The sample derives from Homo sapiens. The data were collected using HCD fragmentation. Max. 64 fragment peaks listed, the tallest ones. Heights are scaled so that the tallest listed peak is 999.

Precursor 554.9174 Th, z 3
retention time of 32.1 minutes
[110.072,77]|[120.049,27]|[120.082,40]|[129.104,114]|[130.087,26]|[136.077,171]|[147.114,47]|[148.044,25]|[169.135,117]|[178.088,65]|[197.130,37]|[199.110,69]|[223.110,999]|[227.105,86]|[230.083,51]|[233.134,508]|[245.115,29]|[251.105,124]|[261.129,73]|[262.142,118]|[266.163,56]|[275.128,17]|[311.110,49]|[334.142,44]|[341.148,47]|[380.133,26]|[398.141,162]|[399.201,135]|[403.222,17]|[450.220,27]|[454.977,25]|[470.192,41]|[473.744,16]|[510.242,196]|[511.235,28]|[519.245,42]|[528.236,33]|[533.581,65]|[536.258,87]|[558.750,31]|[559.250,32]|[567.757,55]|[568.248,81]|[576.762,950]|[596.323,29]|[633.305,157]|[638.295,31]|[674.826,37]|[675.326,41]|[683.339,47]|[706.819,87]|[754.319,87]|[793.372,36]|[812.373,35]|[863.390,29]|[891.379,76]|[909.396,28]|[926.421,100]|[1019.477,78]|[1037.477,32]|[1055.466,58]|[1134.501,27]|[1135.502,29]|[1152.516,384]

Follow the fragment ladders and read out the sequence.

At charge 3+, a precursor m/z of 554.9174 gives a neutral mass of 1661.730 Da.

Beginning at water plus a proton (19.018), read the y ions from the C-terminus:
y2 262.142: +243.124 = possibly D + K, or R + S
y3 399.201: +137.059 = H
y4 536.258: +137.057 = H
y5 683.339: +147.081 = F
y6 812.373: +129.034 = E
y7 926.421: +114.048 = N
y8 1055.466: +129.045 = E
y9 1152.516: +97.050 = P
Gap from the last y ion to MH+: 510.22 = a stretch that the mass alone does not identify

Beginning at a proton (1.007), read the b ions from the N-terminus:
b2 251.105: +250.098 = possibly S + Y
b3 398.141: +147.036 = M(+15.99)

Across the two ladders, b 398.141 to the complement of y 1152.516: 113.09 = L/I

Putting the steps together: (250.098 Da)M(ox)LPENEFHH(243.124 Da). This is not a full sequence. Read L as L or I.

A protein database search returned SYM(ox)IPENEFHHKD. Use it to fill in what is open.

250.098 = SY (calculated 250.095)
243.124 = KD (calculated 243.122)
Total: 1661.714 Da calculated, 1661.730 Da from the precursor.

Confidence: firm, 99%
Marked peaks: a2 = 223.11; y9 2+ = 576.76; internal M(ox)I-CO = 233.13; y9 = 1152.52; imm(Y) = 136.08; b3 = 398.14; y10 2+ = 633.31; y3 = 399.20; b2 = 251.11; y2 = 262.14; y7 = 926.42; internal PENEFH = 754.32; y11 2+ = 706.82; y4 = 536.26; internal PE = 227.11; y9-NH3 2+ = 568.25; imm(H) = 110.07; internal M(ox)I = 261.13; internal PE-CO = 199.11; precursor-CH4SO 3+ = 533.58; y8 = 1055.47; internal HK = 266.16; y9-H2O 2+ = 567.76; internal YM(ox) = 311.11; internal PEN = 341.15; y5 = 683.34; b3-CH4SO = 334.14; y11-CH4SO 2+ iso1 = 675.33; internal PENE = 470.19; imm(F) = 120.08; y11-CH4SO 2+ = 674.83; y6 = 812.37; y8 2+ = 528.24; y9-H2O iso1 = 1135.50; y2-NH3 = 245.12; y7-NH3 = 909.40; y9-H2O = 1134.50; b3-H2O = 380.13; internal HH = 275.13; internal HHK = 403.22